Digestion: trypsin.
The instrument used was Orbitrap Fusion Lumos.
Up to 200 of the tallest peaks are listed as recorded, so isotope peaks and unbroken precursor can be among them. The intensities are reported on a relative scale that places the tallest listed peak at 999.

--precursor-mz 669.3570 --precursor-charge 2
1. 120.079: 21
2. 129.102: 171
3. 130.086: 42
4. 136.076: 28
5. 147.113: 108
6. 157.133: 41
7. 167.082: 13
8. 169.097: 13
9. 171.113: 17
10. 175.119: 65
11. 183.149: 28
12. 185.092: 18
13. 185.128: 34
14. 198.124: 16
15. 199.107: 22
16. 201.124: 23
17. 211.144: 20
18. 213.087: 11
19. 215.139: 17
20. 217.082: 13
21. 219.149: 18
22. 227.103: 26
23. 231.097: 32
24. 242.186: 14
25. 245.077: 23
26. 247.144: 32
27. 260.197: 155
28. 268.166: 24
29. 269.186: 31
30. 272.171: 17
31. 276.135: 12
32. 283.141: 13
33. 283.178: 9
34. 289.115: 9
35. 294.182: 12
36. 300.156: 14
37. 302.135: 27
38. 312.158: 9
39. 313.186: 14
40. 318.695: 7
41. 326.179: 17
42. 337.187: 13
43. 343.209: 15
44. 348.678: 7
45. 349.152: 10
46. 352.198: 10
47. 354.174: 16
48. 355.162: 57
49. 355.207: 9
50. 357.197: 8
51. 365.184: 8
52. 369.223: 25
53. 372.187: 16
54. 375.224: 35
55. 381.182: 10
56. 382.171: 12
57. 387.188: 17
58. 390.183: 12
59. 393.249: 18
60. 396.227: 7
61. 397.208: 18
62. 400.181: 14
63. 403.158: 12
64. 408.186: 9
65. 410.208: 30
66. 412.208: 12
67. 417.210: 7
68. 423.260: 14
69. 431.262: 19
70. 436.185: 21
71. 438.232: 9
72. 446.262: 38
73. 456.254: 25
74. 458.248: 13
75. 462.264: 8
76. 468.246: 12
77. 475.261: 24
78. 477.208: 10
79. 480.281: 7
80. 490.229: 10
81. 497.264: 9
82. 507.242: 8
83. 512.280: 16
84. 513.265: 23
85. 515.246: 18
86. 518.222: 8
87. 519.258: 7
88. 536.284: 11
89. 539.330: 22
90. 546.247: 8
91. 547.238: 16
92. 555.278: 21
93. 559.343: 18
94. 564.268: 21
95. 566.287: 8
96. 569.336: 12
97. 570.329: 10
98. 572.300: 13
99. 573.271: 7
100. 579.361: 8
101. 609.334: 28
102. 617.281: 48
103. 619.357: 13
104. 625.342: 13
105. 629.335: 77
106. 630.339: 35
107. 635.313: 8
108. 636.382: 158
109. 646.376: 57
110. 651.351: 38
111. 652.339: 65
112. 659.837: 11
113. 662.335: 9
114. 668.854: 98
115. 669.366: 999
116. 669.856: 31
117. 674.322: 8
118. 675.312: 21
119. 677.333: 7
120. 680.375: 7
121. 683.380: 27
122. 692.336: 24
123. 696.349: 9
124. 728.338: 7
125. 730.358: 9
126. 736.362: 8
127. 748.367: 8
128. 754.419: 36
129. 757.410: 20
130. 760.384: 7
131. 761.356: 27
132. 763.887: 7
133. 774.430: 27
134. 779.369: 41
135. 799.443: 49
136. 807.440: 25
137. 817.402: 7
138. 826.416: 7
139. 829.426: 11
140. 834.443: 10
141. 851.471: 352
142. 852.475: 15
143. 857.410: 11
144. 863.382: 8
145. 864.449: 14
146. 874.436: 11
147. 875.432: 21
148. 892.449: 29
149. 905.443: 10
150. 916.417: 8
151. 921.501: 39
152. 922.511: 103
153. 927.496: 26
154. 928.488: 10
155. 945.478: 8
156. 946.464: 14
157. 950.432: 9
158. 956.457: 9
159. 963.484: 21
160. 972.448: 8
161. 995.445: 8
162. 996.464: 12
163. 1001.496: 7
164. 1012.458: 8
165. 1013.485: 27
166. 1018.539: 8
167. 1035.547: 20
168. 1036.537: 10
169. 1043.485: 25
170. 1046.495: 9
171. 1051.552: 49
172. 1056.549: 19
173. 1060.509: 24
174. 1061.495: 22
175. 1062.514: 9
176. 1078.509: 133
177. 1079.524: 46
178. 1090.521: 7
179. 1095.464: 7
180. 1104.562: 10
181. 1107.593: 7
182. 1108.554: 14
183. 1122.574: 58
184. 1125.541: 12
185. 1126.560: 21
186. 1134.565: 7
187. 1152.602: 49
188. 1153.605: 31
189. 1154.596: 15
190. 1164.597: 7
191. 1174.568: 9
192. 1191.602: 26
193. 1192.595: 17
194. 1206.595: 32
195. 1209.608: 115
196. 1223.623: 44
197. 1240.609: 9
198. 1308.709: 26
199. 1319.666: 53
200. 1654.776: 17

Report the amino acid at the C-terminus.
K, lysine.

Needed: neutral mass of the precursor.
Result 1336.699 Da; calc: (m/z − 1.00728) × 2.

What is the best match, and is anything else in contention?
KSSNFQSLADLK (confident)

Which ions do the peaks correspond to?
- y1-H2O, 129.102
- y2, 260.197
- b10, 1078.509
- y11, 1209.608
- y1, 147.113
- y10, 1122.574
- y6, 646.376
- y1-NH3, 130.086
- b7, 779.369
- y8, 921.501
- y4, 446.262
- y3, 375.224
- b8, 892.449
- y7, 774.430
- b7-H2O, 761.356
- b11, 1191.602
- b10-H2O, 1060.509
- b6, 692.336
- b10-NH3, 1061.495
- b2-NH3, 199.107
- b5, 564.268
- b8-NH3, 875.432
- imm F, 120.079
- b9, 963.484
- int(SSNF), 436.185
- b6-NH3, 675.312
- y7-NH3, 757.410
- y9, 1035.547
- y5, 559.343
- b11 iso1, 1192.595
- int(SLAD), 387.188
- b2-H2O, 198.124
- b4-NH3, 400.181
- y2-H2O, 242.186
- b9-NH3, 946.464
- int(LAD), 300.156
- b7²⁺, 390.183
- b8-H2O, 874.436
- a5, 536.284
- int(SNF), 349.152
- b7-H2O²⁺, 381.182
- int(SNFQ), 477.208
- y10-H2O, 1104.562
- b11-NH3, 1174.568
- int(SSN), 289.115
- b9-H2O, 945.478
- b6-H2O, 674.322
- b4, 417.210

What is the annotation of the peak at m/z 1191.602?
The ion b11 accounts for m/z 1191.602: the first 11 residues (KSSNFQSLADL), charge 1+.

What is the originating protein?
Transferrin-like domain-containing protein (g.39936, A0A1B6FGR9, Cuerna arida), residues 97 to 108; number of other genes with the same peptide: 1.